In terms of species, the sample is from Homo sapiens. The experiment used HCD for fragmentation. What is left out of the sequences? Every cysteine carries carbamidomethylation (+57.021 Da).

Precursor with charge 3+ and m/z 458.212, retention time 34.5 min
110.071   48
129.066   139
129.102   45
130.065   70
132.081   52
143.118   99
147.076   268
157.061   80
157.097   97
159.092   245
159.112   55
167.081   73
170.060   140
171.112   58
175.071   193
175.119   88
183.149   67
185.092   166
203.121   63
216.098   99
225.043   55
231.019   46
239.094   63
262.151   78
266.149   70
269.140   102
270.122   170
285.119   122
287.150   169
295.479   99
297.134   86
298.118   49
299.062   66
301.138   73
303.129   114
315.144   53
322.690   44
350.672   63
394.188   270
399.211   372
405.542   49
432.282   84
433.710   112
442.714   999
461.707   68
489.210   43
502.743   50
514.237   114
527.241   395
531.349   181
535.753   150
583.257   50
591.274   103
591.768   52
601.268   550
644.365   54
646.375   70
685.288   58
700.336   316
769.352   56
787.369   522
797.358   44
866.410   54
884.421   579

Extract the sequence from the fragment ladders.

The neutral mass of the precursor (m/z 458.212, 3+) is 1371.614 Da.

We read the y series from the C-terminus, starting from water plus a proton (19.018):
y1 175.119: +156.101 = R
y2 262.151: +87.032 = S
y3 399.211: +137.060 = H
y4 514.237: +115.026 = D
y5 601.268: +87.031 = S
y6 700.336: +99.068 = V
y7 787.369: +87.033 = S
y8 884.421: +97.052 = P
Final y -> MH+: 488.20 = a gap (residues unknown)

b fragments, read from the N-terminus, starting with one proton (1.007):
b2 175.071: +174.064 = possibly S + S
b3 303.129: +128.058 = Q
b4 489.210: +186.081 = W

From these steps alone: (174.064 Da)QWPSVSDHSR.

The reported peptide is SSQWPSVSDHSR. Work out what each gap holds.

Gap 174.064 -> SS (174.064)
Whole peptide: calculated 1371.617 Da, measured 1371.614.

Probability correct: 99%
Assignments:
| m/z | ion |
|---|---|
| 110.071 | Imm-H |
| 147.076 | a2 |
| 157.061 | b2-18 |
| 157.097 | int. PS-28 |
| 159.092 | Imm-W |
| 167.081 | int. PS-18 |
| 175.071 | b2 |
| 175.119 | y1 |
| 185.092 | int. PS |
| 216.098 | int. SQ |
| 262.151 | y2 |
| 285.119 | b3-18 |
| 287.150 | int. QW-28 |
| 301.138 | y5^2+ |
| 303.129 | b3 |
| 315.144 | int. QW |
| 350.672 | y6^2+ |
| 394.188 | y7^2+ |
| 399.211 | y3 |
| 433.710 | y8-18^2+ |
| 442.714 | y8^2+ |
| 489.210 | b4 |
| 514.237 | y4 |
| 527.241 | y9-17^2+ |
| 535.753 | y9^2+ |
| 583.257 | y5-18 |
| 591.274 | y10-17^2+ |
| 601.268 | y5 |
| 700.336 | y6 |
| 769.352 | y7-18 |
| 787.369 | y7 |
| 866.410 | y8-18 |
| 884.421 | y8 |